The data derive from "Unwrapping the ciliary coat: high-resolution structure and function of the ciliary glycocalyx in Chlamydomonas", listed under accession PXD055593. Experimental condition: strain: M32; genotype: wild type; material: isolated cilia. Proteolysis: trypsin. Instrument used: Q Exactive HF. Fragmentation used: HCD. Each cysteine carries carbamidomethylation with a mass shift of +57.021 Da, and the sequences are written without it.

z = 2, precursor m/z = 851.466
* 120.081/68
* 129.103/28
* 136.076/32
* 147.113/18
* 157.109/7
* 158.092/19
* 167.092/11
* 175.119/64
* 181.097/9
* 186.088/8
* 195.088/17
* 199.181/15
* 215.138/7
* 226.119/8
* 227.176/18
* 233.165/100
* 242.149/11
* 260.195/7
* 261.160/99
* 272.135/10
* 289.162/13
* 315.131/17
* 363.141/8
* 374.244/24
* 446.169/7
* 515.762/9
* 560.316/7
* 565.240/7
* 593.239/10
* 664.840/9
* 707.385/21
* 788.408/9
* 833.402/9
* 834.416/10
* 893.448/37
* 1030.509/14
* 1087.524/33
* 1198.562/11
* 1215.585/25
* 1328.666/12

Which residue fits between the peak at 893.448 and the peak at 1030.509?
The spacing of 137.061 matches histidine (H), whose residue mass is 137.059.

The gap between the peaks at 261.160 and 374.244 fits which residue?
Here the gap is 113.084, a match for leucine or isoleucine (L/I) with its residue mass of 113.084.

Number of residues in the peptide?
Residues: 15.

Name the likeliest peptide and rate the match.
FILLQGHGEFATVNR [almost certain, 99%]

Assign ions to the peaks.
120.081 F immonium, 157.109 y_1-18, 158.092 y_1-17, 167.092 int GH-28, 175.119 y_1, 186.088 int QG, 195.088 int GH, 199.181 int IL-28, 227.176 int IL, 233.165 a_2, 242.149 int LQ, 261.160 b_2, 272.135 y_2-17, 289.162 y_2, 374.244 b_3, 515.762 y_9^2, 560.316 y_5, 664.840 y_12^2, 707.385 y_6, 893.448 y_8, 1030.509 y_9, 1087.524 y_10, 1198.562 y_11-17, 1215.585 y_11, 1328.666 y_12

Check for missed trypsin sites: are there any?
No, none.